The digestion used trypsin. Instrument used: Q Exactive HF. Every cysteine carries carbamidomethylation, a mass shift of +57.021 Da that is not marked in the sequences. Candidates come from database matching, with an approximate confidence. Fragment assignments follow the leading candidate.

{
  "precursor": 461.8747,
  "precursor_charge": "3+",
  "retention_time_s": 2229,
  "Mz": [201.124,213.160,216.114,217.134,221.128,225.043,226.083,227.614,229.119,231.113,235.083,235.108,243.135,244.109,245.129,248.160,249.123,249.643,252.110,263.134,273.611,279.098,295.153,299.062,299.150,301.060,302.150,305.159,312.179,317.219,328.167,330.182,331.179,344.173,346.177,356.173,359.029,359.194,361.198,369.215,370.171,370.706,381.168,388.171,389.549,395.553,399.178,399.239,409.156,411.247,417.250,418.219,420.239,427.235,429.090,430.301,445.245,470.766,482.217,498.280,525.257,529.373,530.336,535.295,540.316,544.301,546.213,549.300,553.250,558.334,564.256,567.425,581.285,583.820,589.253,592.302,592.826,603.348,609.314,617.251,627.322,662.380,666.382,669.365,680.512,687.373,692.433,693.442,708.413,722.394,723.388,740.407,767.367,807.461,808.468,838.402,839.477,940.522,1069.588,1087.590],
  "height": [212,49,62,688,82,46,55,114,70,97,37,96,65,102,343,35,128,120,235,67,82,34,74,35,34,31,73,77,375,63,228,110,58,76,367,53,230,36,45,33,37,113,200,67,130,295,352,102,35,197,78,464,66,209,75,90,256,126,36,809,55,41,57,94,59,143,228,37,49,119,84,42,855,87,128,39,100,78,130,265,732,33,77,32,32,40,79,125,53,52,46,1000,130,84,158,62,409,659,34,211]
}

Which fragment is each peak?
361.198	y2
418.219	y3
581.285	y4
767.367	y5
838.402	y6
252.110	b2
399.178	b3
546.213	b4
273.611	b4^2
617.251	b5
344.173	y2-NH3
564.256	y4-NH3
235.083	b2-NH3
381.168	b3-H2O
482.217	b4-CH4SO
553.250	b5-CH4SO
589.253	a5
409.156	NFM(ox) internal

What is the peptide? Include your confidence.
HNFM(ox)AWYGWR
Reliability: 99%

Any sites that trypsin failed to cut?
Missed sites: 0.

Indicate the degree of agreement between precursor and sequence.
The calculated m/z comes out at 461.8732, for an error of +3.2 ppm.

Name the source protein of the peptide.
Lysozyme (P82174), residues 98 to 107 (other genes whose proteins hold it: 1).

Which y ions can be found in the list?
y2, y3, y4, y5 and y6.